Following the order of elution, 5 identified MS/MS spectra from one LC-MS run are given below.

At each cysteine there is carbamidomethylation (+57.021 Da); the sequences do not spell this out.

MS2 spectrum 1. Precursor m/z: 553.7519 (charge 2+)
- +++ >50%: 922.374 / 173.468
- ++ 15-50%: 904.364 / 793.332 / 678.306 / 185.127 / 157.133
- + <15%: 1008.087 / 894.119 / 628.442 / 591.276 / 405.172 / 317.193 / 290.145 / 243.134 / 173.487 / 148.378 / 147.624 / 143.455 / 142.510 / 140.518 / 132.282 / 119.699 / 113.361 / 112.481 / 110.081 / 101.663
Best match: ALEDSSEEAR
Conf.: 0.90
Calculated monoisotopic mass: 1105.4887 Da | Protein: asparagine synthase (glutamine-hydrolyzing) (asn1, B6K745) | Protein's organism: Schizosaccharomyces japonicus | Specificity: one end was not made by the enzyme
Identified fragments: 922.374 (y8) | 793.332 (y7) | 157.133 (a2) | 678.306 (y6) | 904.364 (y8-H2O) | 185.127 (b2) | 591.276 (y5) | 243.134 (internal LE)

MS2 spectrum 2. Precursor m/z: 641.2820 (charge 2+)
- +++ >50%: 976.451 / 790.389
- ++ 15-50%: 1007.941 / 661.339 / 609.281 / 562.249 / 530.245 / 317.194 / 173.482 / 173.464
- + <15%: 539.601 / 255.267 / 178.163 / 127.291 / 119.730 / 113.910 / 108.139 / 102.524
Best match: SAM[+15.9949]GEECALAAR
Conf.: 0.90
Calculated monoisotopic mass: 1280.5489 Da | Protein: Eukaryotic translation initiation factor 5A (tif51, B6K1S7) | Protein's organism: Schizosaccharomyces japonicus | Specificity: one end was not made by the enzyme
Identified fragments: 976.451 (y9) | 790.389 (y7) | 609.281 (prec-CH4SO++) | 562.249 (y10++) | 317.194 (y3) | 530.245 (y10-CH4SO++)

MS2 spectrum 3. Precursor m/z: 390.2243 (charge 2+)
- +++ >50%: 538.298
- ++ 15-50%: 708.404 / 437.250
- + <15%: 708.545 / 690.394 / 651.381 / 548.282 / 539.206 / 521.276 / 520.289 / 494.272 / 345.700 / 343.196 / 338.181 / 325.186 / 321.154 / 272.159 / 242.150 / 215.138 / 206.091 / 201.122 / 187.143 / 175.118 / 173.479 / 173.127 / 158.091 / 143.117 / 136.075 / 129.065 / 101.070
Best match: AGITVYR
Conf.: 0.99
Calculated monoisotopic mass: 778.4337 Da | Specificity: one end was not made by the enzyme
Identified fragments: 538.298 (y4) | 708.404 (y6) | 437.250 (y3) | 321.154 (y2-NH3) | 338.181 (y2) | 651.381 (y5) | 175.118 (y1) | 272.159 (internal GIT) | 187.143 (internal IT-CO) | 520.289 (y4-H2O) | 690.394 (y6-H2O) | 345.700 (y6-H2O++) | 521.276 (y4-NH3) | 129.065 (b2) | 173.127 (internal TV-CO) | 343.196 (b4) | 136.075 (immonium Y) | 215.138 (internal IT) | 158.091 (y1-NH3) | 242.150 (b3) | 201.122 (internal TV) | 325.186 (b4-H2O) | 101.070 (a2)

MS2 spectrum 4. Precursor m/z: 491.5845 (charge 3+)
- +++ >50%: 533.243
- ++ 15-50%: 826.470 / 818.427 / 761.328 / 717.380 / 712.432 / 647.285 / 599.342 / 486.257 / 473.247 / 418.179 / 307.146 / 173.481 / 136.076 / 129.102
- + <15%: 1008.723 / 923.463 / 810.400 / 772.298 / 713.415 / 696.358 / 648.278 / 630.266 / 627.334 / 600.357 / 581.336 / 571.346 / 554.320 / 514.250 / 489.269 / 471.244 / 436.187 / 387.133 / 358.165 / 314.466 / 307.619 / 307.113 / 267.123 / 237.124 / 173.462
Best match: IKDELLNNPECK
Conf.: 0.99
Calculated monoisotopic mass: 1471.7341 Da | Protein: Adenylate kinase (adk1, B6JZJ8) | Protein's organism: Schizosaccharomyces japonicus | Specificity: one end was not made by the enzyme
Identified fragments: 533.243 (y4) | 599.342 (b5) | 647.285 (y5) | 761.328 (y6) | 307.146 (y2) | 486.257 (b4) | 826.470 (b7) | 418.179 (y3-H2O) | 712.432 (b6) | 129.102 (y1-H2O) | 267.123 (y4++) | 358.165 (internal DEL) | 387.133 (internal PEC) | 471.244 (internal DELL) | 436.187 (y3) | 571.346 (a5) | 581.336 (b5-H2O) | 630.266 (y5-NH3)

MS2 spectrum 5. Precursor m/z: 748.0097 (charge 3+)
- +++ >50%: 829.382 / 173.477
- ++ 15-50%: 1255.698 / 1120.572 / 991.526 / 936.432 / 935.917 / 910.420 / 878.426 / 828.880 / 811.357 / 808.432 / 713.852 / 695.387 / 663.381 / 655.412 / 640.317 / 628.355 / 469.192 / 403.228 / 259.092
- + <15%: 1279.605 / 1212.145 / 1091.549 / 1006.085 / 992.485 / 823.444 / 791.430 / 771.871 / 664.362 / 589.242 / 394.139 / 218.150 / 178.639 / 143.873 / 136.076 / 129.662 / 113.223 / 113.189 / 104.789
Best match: EEIDVDDFADDDAHPVVAAAK
Conf.: 0.90
Calculated monoisotopic mass: 2241.0073 Da | Protein: DUF1682 family protein (SJAG_03930, B6K5F5) | Protein's organism: Schizosaccharomyces japonicus | Specificity: one end was not made by the enzyme
Identified fragments: 829.382 (y16++ isotope) | 828.880 (y16++) | 655.412 (y7) | 640.317 (y13++) | 935.917 (y18++) | 713.852 (y14++) | 259.092 (b2) | 469.192 (b4-H2O) | 218.150 (y2)

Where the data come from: The sample under study is from Schizosaccharomyces japonicus. Cells lysed in RIPA buffer; biotinylated proteins captured on streptavidin beads, trypsin-digested, desalted on SOLAµ plates; label-free nanoLC-MS/MS (Easy-nLC 1200, 60-min C18 gradient) on Orbitrap Fusion; MaxQuant search. Conditions of this sample: material: vegetative cells; genotype: parental strain (untagged); treatment: no bait (parental control); extract: streptavidin enrichment of biotinylated proteins. The peptides result from digestion with trypsin. Fragment spectra were generated by HCD and measured on Orbitrap Fusion.